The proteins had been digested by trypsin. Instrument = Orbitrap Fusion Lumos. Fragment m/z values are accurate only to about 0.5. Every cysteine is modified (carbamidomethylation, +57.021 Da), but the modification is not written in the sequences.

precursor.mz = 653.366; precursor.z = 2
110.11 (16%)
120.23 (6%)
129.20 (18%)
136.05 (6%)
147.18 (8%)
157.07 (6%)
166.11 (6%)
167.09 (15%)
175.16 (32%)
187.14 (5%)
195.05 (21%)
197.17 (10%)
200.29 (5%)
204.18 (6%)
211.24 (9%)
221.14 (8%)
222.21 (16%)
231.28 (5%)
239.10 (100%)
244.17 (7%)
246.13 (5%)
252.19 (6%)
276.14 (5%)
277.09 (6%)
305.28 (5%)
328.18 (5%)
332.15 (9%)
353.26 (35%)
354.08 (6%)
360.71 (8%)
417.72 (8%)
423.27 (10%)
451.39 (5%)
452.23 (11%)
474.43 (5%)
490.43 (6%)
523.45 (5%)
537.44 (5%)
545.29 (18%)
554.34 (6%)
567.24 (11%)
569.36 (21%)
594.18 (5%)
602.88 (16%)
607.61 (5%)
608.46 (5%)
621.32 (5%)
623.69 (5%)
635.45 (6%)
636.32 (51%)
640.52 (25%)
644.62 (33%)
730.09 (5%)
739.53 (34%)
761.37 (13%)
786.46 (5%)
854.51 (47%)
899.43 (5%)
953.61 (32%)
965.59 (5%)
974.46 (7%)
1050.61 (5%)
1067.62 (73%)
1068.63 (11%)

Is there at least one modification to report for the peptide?
No.

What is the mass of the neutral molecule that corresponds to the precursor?
1304.717 Da, found by subtracting 1.00728 from the m/z and multiplying the difference by 2.

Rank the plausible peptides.
THNVDVAPLIAR - 99%

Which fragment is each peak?
y1 = 175.16, y2 = 246.13, y5 = 569.36, y6 = 640.52, y7 = 739.53, y8 = 854.51, y9 = 953.61, y10 = 1067.62, y11++ = 602.88, b2 = 239.10, b3 = 353.26, b4 = 452.23, b5 = 567.24, y1-H2O = 157.07, y10-NH3 = 1050.61, b2-H2O = 221.14, a2 = 211.24, precursor-H2O++ = 644.62, H immonium = 110.11, b3 isotope = 354.08, y10 isotope = 1068.63

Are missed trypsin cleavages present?
Count: 0.